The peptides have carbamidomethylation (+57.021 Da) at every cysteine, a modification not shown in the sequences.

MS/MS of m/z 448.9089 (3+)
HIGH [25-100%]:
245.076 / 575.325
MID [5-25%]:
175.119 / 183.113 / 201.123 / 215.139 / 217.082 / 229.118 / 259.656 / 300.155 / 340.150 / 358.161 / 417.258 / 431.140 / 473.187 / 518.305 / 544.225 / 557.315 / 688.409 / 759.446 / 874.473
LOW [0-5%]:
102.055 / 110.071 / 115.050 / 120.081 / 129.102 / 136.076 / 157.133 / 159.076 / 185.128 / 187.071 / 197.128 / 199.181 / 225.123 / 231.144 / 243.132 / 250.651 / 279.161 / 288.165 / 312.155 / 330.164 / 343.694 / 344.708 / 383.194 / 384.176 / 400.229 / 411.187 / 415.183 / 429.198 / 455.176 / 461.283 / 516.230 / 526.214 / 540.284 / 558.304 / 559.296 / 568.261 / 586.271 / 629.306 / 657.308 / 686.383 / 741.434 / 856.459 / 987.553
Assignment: IDELDAIGTK[+114.0429]R (leaning, 70%); IDEIDAIGTK[+114.0429]R (doubtful, 30%)
Neutral mass: 1343.705 Da
Matched peaks under the best match: 175.119 is y1 +R | 417.258 is y2 +K[+114.0429] | 518.305 is y3 +T | 259.656 is y3++ | 575.325 is y4 +G | 288.165 is y4++ | 688.409 is y5 +I | 344.708 is y5++ | 759.446 is y6 +A | 874.473 is y7 +D | 987.553 is y8 +L | 229.118 is b2 +ID | 358.161 is b3 +E | 586.271 is b5 +LD | 657.308 is b6 +A | 400.229 is y2-NH3 | 250.651 is y3-H2O++ | 557.315 is y4-H2O | 558.304 is y4-NH3 | 279.161 is y4-H2O++ | 741.434 is y6-H2O | 856.459 is y7-H2O | 340.150 is b3-H2O | 568.261 is b5-H2O | 201.123 is a2 | 330.164 is a3 | 157.133 is int AI-CO | 159.076 is int GT | 185.128 is int AI | 187.071 is int DA | 215.139 is int EL-CO | 217.082 is int DE-CO | 225.123 is int EL-H2O | 243.132 is int EL | 245.076 is int DE | 300.155 is int LDA | 429.198 is int ELDA | 473.187 is int DELD | 102.055 is imm(E)

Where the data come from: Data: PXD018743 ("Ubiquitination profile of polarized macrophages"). Taxonomy: Mus musculus. Conditions of this sample: material: macrophages; treatment: lipopolysaccharide; extract: K-ε-GG ubiquitin remnant peptide enrichment. The peptides come from proteins digested with trypsin. The mass spectrometer used was Q Exactive, with HCD as the fragmentation method.